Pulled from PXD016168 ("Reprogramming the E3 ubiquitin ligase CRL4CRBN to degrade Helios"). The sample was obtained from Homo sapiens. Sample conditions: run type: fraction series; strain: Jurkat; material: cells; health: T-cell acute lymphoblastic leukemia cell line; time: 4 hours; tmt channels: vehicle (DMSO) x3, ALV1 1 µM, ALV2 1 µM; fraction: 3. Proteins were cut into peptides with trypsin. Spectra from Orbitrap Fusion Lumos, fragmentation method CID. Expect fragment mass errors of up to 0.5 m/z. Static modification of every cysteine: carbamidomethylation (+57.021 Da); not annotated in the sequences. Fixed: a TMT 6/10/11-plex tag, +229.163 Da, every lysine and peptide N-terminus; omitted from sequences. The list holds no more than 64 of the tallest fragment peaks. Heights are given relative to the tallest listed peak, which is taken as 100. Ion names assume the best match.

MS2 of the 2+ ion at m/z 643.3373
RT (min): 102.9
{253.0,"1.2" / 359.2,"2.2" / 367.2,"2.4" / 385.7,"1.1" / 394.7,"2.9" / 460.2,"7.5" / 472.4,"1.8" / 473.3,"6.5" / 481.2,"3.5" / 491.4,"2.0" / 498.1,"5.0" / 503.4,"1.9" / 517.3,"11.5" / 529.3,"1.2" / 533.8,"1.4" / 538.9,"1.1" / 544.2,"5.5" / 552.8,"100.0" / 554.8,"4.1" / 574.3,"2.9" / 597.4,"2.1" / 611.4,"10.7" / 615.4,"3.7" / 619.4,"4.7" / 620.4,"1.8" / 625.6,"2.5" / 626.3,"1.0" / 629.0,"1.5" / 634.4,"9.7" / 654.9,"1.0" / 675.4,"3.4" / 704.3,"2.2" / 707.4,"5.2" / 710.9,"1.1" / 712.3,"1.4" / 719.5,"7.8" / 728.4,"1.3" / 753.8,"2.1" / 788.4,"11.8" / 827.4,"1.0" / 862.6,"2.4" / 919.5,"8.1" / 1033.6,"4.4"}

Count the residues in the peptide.
10 amino acid residues.

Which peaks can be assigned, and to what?
y3 +NAY: 367.2
y4 +M: 498.1
y5 +L: 611.4
b4: 574.3
b5 +T: 675.4
b6 +L: 788.4
b7 +M: 919.5
b8 +N: 1033.6
y4-NH3: 481.2
precursor-H2O++: 634.4

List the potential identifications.
TTAATLMNAY (confidence 99%)

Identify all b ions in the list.
b4, b5, b6, b7 and b8.

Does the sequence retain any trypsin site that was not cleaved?
None present.

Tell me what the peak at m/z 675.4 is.
Peak m/z 675.4 -> b5: the first 5 residues (TTAAT), charge 1+.

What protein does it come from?
Kinesin-like protein KIF11 (KIF11, P52732), residues 222 to 231.